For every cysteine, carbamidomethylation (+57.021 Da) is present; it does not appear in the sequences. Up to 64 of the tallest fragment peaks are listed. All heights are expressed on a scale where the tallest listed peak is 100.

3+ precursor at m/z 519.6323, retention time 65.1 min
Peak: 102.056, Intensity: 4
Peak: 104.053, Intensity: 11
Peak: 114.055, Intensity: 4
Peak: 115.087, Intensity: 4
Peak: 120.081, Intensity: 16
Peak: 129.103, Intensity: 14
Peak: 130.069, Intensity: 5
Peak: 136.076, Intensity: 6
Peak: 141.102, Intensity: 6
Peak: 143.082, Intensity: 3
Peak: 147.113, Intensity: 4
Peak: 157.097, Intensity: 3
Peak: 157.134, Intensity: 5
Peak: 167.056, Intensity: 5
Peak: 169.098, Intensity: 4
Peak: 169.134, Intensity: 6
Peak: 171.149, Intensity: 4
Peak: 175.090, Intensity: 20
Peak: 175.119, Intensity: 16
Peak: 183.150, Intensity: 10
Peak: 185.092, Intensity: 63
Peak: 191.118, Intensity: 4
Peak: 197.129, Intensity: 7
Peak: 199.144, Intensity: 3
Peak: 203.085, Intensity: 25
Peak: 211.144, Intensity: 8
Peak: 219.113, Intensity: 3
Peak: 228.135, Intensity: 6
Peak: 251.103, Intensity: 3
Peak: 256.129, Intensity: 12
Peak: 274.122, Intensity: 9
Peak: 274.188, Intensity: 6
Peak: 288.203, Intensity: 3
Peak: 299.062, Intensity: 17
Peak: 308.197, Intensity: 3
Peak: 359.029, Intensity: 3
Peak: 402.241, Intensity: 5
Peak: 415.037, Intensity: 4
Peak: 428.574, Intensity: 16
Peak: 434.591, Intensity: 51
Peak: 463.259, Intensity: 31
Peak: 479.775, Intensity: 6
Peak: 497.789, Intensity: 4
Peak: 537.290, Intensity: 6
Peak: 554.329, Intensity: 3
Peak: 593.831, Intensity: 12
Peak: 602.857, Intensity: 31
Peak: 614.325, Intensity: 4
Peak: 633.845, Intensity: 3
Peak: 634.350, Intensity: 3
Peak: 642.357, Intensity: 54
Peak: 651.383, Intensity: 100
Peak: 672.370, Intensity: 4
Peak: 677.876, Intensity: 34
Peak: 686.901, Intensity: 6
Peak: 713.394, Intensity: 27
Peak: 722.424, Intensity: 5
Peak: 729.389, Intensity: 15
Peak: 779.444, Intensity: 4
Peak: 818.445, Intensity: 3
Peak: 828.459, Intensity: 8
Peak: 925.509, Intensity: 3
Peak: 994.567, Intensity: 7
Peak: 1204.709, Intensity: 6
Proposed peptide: [Acetyl]-AAAPPLSKAEYLKR (high, 99%)
Modifications: acetylation on the N-terminus | Theoretical neutral mass: 1555.8722 Da | Explained intensity: 43% | Cleavages seen: 8 of 13 | Taxon: Homo sapiens | Residues the ladder does not order: S7-K8, A9-K13
Peak labels:
Peak: 102.056, Intensity: 4 [imm. E]
Peak: 104.053, Intensity: 11 [unknown]
Peak: 114.055, Intensity: 4 [b1]
Peak: 115.087, Intensity: 4 [unknown]
Peak: 120.081, Intensity: 16 [unknown]
Peak: 129.103, Intensity: 14 [unknown]
Peak: 130.069, Intensity: 5 [unknown]
Peak: 136.076, Intensity: 6 [imm. Y]
Peak: 141.102, Intensity: 6 [unknown]
Peak: 143.082, Intensity: 3 [unknown]
Peak: 147.113, Intensity: 4 [unknown]
Peak: 157.097, Intensity: 3 [a2]
Peak: 157.134, Intensity: 5 [unknown]
Peak: 167.056, Intensity: 5 [unknown]
Peak: 169.098, Intensity: 4 [unknown]
Peak: 169.134, Intensity: 6 [unknown]
Peak: 171.149, Intensity: 4 [unknown]
Peak: 175.090, Intensity: 20 [unknown]
Peak: 175.119, Intensity: 16 [y1]
Peak: 183.150, Intensity: 10 [unknown]
Peak: 185.092, Intensity: 63 [b2]
Peak: 191.118, Intensity: 4 [unknown]
Peak: 197.129, Intensity: 7 [unknown]
Peak: 199.144, Intensity: 3 [unknown]
Peak: 203.085, Intensity: 25 [unknown]
Peak: 211.144, Intensity: 8 [unknown]
Peak: 219.113, Intensity: 3 [unknown]
Peak: 228.135, Intensity: 6 [a3]
Peak: 251.103, Intensity: 3 [unknown]
Peak: 256.129, Intensity: 12 [b3]
Peak: 274.122, Intensity: 9 [unknown]
Peak: 274.188, Intensity: 6 [unknown]
Peak: 288.203, Intensity: 3 [unknown]
Peak: 299.062, Intensity: 17 [unknown]
Peak: 308.197, Intensity: 3 [int PPL]
Peak: 359.029, Intensity: 3 [unknown]
Peak: 402.241, Intensity: 5 [unknown]
Peak: 415.037, Intensity: 4 [unknown]
Peak: 428.574, Intensity: 16 [unknown]
Peak: 434.591, Intensity: 51 [y11+++]
Peak: 463.259, Intensity: 31 [unknown]
Peak: 479.775, Intensity: 6 [unknown]
Peak: 497.789, Intensity: 4 [y8++]
Peak: 537.290, Intensity: 6 [unknown]
Peak: 554.329, Intensity: 3 [y9++]
Peak: 593.831, Intensity: 12 [unknown]
Peak: 602.857, Intensity: 31 [y10++]
Peak: 614.325, Intensity: 4 [unknown]
Peak: 633.845, Intensity: 3 [unknown]
Peak: 634.350, Intensity: 3 [unknown]
Peak: 642.357, Intensity: 54 [unknown]
Peak: 651.383, Intensity: 100 [y11++]
Peak: 672.370, Intensity: 4 [unknown]
Peak: 677.876, Intensity: 34 [unknown]
Peak: 686.901, Intensity: 6 [y12++]
Peak: 713.394, Intensity: 27 [unknown]
Peak: 722.424, Intensity: 5 [y13++]
Peak: 729.389, Intensity: 15 [unknown]
Peak: 779.444, Intensity: 4 [y6]
Peak: 818.445, Intensity: 3 [unknown]
Peak: 828.459, Intensity: 8 [unknown]
Peak: 925.509, Intensity: 3 [unknown]
Peak: 994.567, Intensity: 7 [y8]
Peak: 1204.709, Intensity: 6 [y10]

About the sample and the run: Sampled organism(s): Homo sapiens. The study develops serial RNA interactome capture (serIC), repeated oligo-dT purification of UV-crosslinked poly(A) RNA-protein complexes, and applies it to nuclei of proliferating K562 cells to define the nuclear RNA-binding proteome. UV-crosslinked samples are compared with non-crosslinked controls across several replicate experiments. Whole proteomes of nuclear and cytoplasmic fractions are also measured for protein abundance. The sample: strain: K562; material: nuclear fraction; extract: total protein; method: nanoLC-MS/MS Q Exactive Plus, data-dependent. Enzyme used for proteolysis: trypsin. The spectra were recorded with HCD fragmentation.